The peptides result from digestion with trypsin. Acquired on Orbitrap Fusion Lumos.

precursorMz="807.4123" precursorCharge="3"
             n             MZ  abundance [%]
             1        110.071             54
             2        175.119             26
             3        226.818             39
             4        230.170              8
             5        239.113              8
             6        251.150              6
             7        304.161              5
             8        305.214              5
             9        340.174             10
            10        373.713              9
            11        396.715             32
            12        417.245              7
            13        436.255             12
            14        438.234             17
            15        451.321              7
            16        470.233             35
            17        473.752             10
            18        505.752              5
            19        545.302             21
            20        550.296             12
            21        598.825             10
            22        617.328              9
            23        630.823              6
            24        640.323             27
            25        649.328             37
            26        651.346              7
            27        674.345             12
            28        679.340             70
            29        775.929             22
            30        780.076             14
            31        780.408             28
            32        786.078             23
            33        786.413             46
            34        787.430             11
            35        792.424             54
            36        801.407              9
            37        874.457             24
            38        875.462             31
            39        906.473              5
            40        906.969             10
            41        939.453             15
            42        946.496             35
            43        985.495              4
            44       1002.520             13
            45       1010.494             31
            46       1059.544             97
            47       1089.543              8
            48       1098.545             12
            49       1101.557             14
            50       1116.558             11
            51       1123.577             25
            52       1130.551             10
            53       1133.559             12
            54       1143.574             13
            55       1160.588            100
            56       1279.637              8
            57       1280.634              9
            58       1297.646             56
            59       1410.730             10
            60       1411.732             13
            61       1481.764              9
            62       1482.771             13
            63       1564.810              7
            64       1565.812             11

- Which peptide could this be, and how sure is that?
  * [TMTpro]-MNELM[Oxidation]ALHTGQSLEQIER	99%

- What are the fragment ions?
  y10 at 1160.588, y9 at 1059.544, b3 at 679.340, y11 at 1297.646, imm(H) at 110.071, b4 at 792.424, prec-CH4SO+++ isotope at 786.413, y11++ at 649.328, b6-CH4SO at 946.496, b5-CH4SO at 875.462, b6 at 1010.494, y11-H2O++ at 640.323, y1 at 175.119, b7 at 1123.577, y7 at 874.457, prec-CH4SO+++ at 786.078, y4 at 545.302, b5 at 939.453, y12 isotope at 1411.732, y8 at 1002.520, b11-CH4SO at 1482.771, y5 at 674.345, b2 at 550.296, b1 at 436.255, y6 at 787.430, y14-CH4SO isotope at 1565.812, y12 at 1410.730, prec-H2O+++ at 801.407, y11-H2O isotope at 1280.634, y13 at 1481.764, HT internal at 239.113, y11-H2O at 1279.637, y3 at 417.245, a3 at 651.346, y14-CH4SO at 1564.810, LH internal at 251.150, b8++ at 630.823, y2 at 304.161, tag ion at 305.214, y8-NH3 at 985.495

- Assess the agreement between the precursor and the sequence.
  Calculation gives m/z 807.4126, hence an error of -0.4 ppm.

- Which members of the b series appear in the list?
  b1, b2, b3, b4, b5, b6, b7 and b8.

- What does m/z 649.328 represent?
  That's y11++ at m/z 649.328, in other words the last 11 residues (HTGQSLEQIER), charge 2+.